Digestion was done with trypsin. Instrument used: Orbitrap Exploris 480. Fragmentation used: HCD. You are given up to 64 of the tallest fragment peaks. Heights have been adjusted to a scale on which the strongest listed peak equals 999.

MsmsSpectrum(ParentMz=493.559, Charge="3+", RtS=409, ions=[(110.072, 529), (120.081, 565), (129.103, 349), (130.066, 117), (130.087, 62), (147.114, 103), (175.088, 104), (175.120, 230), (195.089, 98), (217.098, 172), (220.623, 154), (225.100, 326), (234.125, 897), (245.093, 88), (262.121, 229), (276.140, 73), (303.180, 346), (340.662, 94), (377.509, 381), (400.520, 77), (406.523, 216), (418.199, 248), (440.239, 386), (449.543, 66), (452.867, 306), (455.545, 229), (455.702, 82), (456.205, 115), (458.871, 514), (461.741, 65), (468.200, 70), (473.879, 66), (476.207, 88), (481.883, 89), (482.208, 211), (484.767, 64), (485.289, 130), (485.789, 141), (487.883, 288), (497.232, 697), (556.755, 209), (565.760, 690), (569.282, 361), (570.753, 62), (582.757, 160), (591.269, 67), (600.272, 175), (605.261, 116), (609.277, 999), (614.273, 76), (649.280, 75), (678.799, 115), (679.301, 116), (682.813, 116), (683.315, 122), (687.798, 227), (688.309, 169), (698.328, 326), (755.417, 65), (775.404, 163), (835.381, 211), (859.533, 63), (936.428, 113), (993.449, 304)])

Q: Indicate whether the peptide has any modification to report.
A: Nope.

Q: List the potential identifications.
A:
1. NFSHGTHEEHGAR (confidence 99%)

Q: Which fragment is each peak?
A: 175.120 is y1, 303.180 is y3, 440.239 is y4, 220.623 is y4²⁺, 569.282 is y5, 698.328 is y6, 835.381 is y7, 418.199 is y7²⁺, 936.428 is y8, 993.449 is y9, 497.232 is y9²⁺, 565.760 is y10²⁺, 377.509 is y10³⁺, 609.277 is y11²⁺, 406.523 is y11³⁺, 682.813 is y12²⁺, 455.545 is y12³⁺, 262.121 is b2, 455.702 is b8²⁺, 276.140 is y5-H2O²⁺, 340.662 is y6-H2O²⁺, 556.755 is y10-H2O²⁺, 600.272 is y11-H2O²⁺, 245.093 is b2-NH3, 468.200 is b4-H2O, 234.125 is a2, 487.883 is prec-NH3³⁺, 195.089 is HG internal, 225.100 is SH internal, 110.072 is Imm-H, 120.081 is Imm-F, 683.315 is y12²⁺+i